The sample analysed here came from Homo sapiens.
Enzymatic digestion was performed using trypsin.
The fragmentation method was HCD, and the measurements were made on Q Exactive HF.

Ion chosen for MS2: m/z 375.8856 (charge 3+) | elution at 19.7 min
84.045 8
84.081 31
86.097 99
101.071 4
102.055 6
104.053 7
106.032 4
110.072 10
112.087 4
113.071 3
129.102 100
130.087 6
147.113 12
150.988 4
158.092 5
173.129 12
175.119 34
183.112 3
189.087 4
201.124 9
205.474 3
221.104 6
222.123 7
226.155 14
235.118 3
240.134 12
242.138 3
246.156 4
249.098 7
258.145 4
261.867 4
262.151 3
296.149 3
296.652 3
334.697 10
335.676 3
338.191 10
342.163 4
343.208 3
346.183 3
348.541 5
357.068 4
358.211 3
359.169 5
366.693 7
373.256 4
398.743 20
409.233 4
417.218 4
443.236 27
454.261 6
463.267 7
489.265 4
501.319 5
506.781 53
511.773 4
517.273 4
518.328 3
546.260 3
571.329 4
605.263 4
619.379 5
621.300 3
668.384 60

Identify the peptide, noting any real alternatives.
LSEKPKPNGR
Est. probability: 99%

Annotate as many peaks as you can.
imm(E-18) at 84.045, imm(K-17) at 84.081, imm(L/I) at 86.097, imm(E) at 102.055, imm(R-17) at 112.087, y1-17 at 158.092, a2 at 173.129, y1 at 175.119, b2-18 at 183.112, b2 at 201.124, y4^2+ at 222.123, internal KP at 226.155, internal EK-18 at 240.134, internal EK at 258.145, y6^2+ at 334.697, y9^3+ at 338.191, y3 at 346.183, y7^2+ at 398.743, y4 at 443.236, y8-18^2+ at 454.261, y8^2+ at 463.267, y9^2+ at 506.781, y5 at 571.329, y6 at 668.384